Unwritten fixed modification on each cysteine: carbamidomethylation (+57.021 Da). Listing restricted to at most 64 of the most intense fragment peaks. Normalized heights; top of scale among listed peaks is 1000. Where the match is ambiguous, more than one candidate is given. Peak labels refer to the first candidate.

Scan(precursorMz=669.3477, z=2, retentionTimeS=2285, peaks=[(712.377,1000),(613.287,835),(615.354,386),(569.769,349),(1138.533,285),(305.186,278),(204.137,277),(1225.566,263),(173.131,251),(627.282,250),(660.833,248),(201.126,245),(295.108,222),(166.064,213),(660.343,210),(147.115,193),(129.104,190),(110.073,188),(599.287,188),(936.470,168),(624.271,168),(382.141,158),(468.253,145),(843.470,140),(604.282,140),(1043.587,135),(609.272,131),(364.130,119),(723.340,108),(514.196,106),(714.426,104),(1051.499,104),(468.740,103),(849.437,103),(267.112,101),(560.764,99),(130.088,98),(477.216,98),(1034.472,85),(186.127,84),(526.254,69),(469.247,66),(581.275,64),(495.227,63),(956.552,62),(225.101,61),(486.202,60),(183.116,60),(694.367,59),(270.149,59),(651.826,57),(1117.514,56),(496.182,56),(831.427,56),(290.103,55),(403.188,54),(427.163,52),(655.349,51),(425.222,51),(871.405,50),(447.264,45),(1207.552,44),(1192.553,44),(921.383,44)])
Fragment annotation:
110.073	Imm-H
129.104	y1-H2O
130.088	y1-NH3
147.115	y1
166.064	b1
267.112	a2
295.108	b2
364.130	b3-H2O
382.141	b3
447.264	y4
469.247	PASNV internal
477.216	b4-H2O
495.227	b4
615.354	y6
624.271	b5
660.343	parent-H2O++
660.833	parent-NH3++
714.426	y7
723.340	b6
843.470	y8
956.552	y9
1043.587	y10
Candidate: [+27.9949]-HESLEVPASNVK (90%)
PTMs: formylation on the N-terminus | Molecular formula: C57H92N16O21 | Theoretical neutral mass: 1336.6623 Da | Error: +13.9 ppm | Intensity explained: 33% | Neutral mass: 1336.681 Da

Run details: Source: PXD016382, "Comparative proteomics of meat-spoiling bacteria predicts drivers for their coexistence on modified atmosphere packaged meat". The enzyme used for digestion was trypsin. Instrument and fragmentation method: Q Exactive HF-X, HCD.